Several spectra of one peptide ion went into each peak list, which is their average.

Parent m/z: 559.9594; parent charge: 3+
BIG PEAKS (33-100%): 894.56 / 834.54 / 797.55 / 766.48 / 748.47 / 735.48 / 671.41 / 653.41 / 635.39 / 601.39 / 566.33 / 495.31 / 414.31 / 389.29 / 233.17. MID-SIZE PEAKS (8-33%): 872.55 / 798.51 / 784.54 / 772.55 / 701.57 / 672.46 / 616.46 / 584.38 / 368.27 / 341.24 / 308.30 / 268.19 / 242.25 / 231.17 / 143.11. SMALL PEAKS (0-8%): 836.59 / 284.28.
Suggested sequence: EFHVASLPYKPDFK
Conf.: 0.99
Also possible: none close
Calculated monoisotopic mass: 1676.8562 Da | Share of listed intensity explained: 60% | Bonds covered: 9 of 13 | Order not shown by the fragments: E1-F2, Y9-P11, D12-F13
Peak annotations:
  389.29 y10+++
  414.31 b3+
  495.31 b4-H2O+
  566.33 b5-H2O+
  584.38 b5+
  616.46 y5-H2O+
  635.39 b11++
  653.41 b6-H2O+
  671.41 b6+
  672.46 b6+ iso1
  701.57 y12++
  766.48 b13++
  784.54 b7+
  797.55 y6+
  798.51 y6+ iso1
  894.56 y7+

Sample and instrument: The biological material was derived from Zea mays. Frag. method: HCD. Fragment tolerance: 0.5 m/z.